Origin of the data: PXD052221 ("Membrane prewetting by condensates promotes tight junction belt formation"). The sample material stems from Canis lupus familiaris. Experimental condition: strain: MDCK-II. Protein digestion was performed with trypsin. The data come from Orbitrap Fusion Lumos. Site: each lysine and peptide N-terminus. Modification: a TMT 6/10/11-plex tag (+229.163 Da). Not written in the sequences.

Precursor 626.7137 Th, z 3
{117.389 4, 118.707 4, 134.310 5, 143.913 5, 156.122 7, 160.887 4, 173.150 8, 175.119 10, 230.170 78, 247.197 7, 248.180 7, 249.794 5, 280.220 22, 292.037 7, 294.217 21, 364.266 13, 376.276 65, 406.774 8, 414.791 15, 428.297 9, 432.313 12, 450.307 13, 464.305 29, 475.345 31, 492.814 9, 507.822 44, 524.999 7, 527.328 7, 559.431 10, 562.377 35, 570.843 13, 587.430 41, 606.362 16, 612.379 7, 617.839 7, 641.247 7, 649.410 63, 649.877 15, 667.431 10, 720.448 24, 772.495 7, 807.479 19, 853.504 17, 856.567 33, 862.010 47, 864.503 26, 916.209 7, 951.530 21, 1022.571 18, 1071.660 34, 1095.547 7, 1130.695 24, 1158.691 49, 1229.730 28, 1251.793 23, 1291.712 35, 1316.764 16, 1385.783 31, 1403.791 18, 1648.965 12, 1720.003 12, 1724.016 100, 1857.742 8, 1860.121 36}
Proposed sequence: KPATASGSASSVK
Confidence: near certain
Mods: only the fixed ones
Elemental formula: C73[13C]12H147N18[15N]3O25
Theoretical neutral mass: 1877.1191 Da
Precursor mass error: +0.1 ppm
Matched intensity: 63%
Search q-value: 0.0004
Precursor neutral mass: 1877.119 Da
Order not shown by the fragments: P2-T4
Fragment matches: 230.17 (cleaved tag); 294.22 (b1²⁺); 376.28 (y1); 464.31 (b5²⁺); 475.35 (y2); 507.82 (b6²⁺); 527.33 (b7-H2O²⁺); 559.43 (a1); 562.38 (y3); 570.84 (b8-H2O²⁺); 587.43 (b1); 606.36 (b9-H2O²⁺); 649.41 (y4); 649.88 (b10-H2O²⁺); 720.45 (y5); 807.48 (y6); 856.57 (b4); 864.50 (y7); 951.53 (y8); 1022.57 (y9); 1071.66 (b7); 1130.70 (a8); 1158.69 (b8); 1229.73 (b9); 1291.71 (y12); 1316.76 (b10); 1385.78 (b11-H2O); 1403.79 (b11)